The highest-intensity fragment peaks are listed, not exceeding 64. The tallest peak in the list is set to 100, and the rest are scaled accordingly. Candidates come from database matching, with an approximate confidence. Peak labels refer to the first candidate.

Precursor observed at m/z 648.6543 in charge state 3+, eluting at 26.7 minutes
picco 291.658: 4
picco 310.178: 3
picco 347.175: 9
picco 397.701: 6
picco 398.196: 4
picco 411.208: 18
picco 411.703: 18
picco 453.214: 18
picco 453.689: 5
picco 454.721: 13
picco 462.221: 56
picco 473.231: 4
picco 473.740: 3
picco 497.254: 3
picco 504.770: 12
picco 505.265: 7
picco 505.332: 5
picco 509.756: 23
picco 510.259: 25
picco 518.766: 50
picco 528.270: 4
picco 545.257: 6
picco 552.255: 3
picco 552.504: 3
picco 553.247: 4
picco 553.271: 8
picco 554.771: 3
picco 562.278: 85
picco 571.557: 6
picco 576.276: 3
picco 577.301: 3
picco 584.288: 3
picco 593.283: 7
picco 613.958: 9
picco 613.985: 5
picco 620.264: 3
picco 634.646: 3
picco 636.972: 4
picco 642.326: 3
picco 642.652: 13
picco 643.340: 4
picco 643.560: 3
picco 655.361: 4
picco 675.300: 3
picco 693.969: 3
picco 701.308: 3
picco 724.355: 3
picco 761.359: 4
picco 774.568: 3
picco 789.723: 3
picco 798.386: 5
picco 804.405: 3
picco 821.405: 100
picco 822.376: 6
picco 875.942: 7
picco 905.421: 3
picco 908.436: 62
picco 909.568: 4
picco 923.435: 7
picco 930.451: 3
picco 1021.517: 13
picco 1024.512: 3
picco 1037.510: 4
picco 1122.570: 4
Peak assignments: y2 (310.178) | y6 (724.355) | y7 (821.405) | y7^2 (411.208) | y8 (908.436) | y8^2 (454.721) | y9 (1021.517) | y10 (1122.570) | b6^2 (347.175) | b7 (822.376) | b7^2 (411.703) | b8 (923.435) | b8^2 (462.221) | b9^2 (518.766) | b10^2 (562.278) | b14^2 (761.359) | b8-H2O (905.421) | b8-H2O^2 (453.214) | b9-H2O^2 (509.756) | b9-NH3^2 (510.259) | b10-H2O^2 (553.271) | prec-H2O^3 (642.652) | int(PGDELY) (675.300)
Rank 1: GHRDVQQ(+0.98)TLSPGDELYK
Estimated confidence: fairly high
Competing matches: GHRDVQ(+0.98)QTLSPGDELYK [very low]
The peaks do not settle the modification site.
Chemical formula: C83H130N24O30
Calculated mass: 1942.9385 Da
Mass error: +1.3 ppm
Explained intensity: 75%
Bonds covered: 8 of 16
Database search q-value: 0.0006
Taxon: Bos taurus
Observed mass: 1942.941 Da

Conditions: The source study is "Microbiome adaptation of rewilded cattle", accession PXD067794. The biological source of the sample is Bos taurus. The protease used was trypsin. Spectra from timsTOF Pro.